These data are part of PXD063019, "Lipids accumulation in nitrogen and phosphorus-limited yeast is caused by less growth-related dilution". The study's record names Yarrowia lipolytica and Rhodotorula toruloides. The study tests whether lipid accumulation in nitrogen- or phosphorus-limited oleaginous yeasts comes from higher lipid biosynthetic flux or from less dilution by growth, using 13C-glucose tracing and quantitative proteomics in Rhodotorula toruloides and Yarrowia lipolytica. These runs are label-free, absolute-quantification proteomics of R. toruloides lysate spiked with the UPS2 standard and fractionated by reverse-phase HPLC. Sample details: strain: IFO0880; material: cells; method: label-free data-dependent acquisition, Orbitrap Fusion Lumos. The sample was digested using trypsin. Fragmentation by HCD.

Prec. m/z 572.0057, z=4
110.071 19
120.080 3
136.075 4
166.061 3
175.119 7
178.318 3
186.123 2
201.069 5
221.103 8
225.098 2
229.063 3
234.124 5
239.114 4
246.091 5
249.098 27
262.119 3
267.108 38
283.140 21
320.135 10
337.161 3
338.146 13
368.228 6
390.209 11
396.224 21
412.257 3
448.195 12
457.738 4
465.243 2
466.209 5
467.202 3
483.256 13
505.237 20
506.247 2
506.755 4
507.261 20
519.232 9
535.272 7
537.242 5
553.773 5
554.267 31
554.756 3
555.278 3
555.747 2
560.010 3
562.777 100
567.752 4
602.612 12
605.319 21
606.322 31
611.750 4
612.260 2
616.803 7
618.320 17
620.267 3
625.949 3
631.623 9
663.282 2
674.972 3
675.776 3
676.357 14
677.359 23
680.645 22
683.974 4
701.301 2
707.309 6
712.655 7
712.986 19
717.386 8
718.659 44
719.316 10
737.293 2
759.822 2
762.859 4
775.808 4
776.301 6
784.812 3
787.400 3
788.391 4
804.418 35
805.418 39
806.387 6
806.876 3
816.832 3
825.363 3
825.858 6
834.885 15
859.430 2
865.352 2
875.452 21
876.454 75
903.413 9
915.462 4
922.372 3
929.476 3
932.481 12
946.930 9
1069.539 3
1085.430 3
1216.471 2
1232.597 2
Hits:
  MNFSHGSYEYHQSVIDNTR 99%
PTMs: none
Molecular formula: C98H141N29O33S
Calculated mass: 2283.9967 Da
Share of listed intensity explained: 30%
Bond coverage: 15 of 18
Neutral mass: 2283.994 Da
Peak annotations: 110.071 is immonium H | 120.080 is immonium F | 136.075 is immonium Y | 175.119 is y1 | 229.063 is b2-NH3 | 246.091 is b2 | 390.209 is y3 | 457.738 is y8-H2O++ | 505.237 is y4 | 535.272 is y9++ | 567.752 is precursor-NH3++++ | 602.612 is y15+++ | 616.803 is y10++ | 618.320 is y5 | 631.623 is y16+++ | 680.645 is y17+++ | 717.386 is y6 | 718.659 is y18+++ | 762.859 is y12++ | 775.808 is b13-H2O++ | 776.301 is b13-NH3++ | 784.812 is b13++ | 787.400 is y7-NH3 | 804.418 is y7 | 834.885 is y14++ | 903.413 is y15++ | 915.462 is y8-NH3 | 932.481 is y8 | 946.930 is y16++ | 1069.539 is y9 | 1216.471 is b10 | 1232.597 is y10